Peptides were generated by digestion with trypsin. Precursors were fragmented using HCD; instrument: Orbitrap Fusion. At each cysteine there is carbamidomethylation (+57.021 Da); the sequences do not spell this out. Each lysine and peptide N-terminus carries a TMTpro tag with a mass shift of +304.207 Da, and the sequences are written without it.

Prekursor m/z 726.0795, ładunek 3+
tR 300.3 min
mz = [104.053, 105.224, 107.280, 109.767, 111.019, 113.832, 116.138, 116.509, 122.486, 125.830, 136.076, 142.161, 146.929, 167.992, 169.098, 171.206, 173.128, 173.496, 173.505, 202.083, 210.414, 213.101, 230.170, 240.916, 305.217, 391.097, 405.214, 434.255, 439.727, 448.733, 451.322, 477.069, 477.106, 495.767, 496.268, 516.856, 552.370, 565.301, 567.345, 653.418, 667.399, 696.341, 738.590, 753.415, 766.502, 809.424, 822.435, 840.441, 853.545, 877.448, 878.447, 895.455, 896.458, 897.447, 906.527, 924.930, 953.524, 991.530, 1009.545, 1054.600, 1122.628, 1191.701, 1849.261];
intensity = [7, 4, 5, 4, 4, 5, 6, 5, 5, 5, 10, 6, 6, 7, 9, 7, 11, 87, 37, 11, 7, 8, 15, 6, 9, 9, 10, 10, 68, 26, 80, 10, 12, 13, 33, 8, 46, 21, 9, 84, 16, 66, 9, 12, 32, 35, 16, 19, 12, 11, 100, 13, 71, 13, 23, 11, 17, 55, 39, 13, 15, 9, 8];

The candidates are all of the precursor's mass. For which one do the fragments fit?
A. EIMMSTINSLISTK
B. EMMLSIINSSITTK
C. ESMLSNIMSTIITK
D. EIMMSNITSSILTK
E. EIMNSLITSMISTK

B, that is, EMMLSIINSSITTK. Matched fragment ions of the b and y series: 5 for A, 11 for B, 3 for C, 5 for D and 3 for E.

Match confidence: 0.99
Matched peaks:
451.32,y1
552.37,y2
653.42,y3
766.50,y4
434.26,b1
565.30,b2
696.34,b3
809.42,b4
896.46,b5
1009.55,b6
1122.63,b7
878.45,b5-18
991.53,b6-18
202.08,internal-NS
104.05,imm M
305.22,whole tag
Likely interfering peptide: VYEGSILEADCDILIPAASEK [z=4] - b2 567.35, y3 667.40, b4 753.42, b5 840.44, y6 906.53, b6 953.52